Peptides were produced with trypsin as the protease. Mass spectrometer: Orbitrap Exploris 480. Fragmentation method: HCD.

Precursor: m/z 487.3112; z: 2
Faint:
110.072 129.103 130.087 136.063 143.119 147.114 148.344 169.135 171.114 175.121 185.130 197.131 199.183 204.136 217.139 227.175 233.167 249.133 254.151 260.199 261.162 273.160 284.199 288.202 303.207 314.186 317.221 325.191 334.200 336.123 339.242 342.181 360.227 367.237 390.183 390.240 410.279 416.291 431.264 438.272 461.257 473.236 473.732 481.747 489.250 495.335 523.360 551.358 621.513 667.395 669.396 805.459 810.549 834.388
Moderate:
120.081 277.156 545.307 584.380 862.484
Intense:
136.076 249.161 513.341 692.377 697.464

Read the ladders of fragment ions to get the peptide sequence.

Precursor m/z 487.3112, charge 2+, neutral mass 972.608 Da.

We read the y series from the C-terminus, starting from water plus a proton (19.018):
y1 147.114: +128.096 = K
y2 260.199: +113.085 = L/I
y3 317.221: +57.022 = G
y4 416.291: +99.070 = V
y5 513.341: +97.050 = P
y6 584.380: +71.039 = A
y7 697.464: +113.084 = L/I
y8 810.549: +113.085 = L/I
Gap from the last y ion to MH+: 163.07 = Y

b ions in order from the N-terminus, measured from a proton (1.007):
b2 277.156: +276.149 = tentatively L/I + Y, order unknown
b3 390.240: +113.084 = L/I

The spectrum matches YILAPVGIK, whose calculated mass is 972.601 Da. Telling L from I takes more than these masses.

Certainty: 0.99
Peak identities: y1-H2O = 129.10 | y1-NH3 = 130.09 | immonium Y = 136.08 | internal GI-CO = 143.12 | y1 = 147.11 | internal PV-CO = 169.14 | internal GI = 171.11 | internal LA = 185.13 | internal PV = 197.13 | internal IL-CO = 199.18 | internal IL = 227.18 | a2 = 249.16 | internal PVG = 254.15 | y2 = 260.20 | b2 = 277.16 | y3 = 317.22 | internal APVG = 325.19 | internal PVGI = 367.24 | b3 = 390.24 | y4 = 416.29 | y5 = 513.34 | y6 = 584.38 | y7 = 697.46 | y8 = 810.55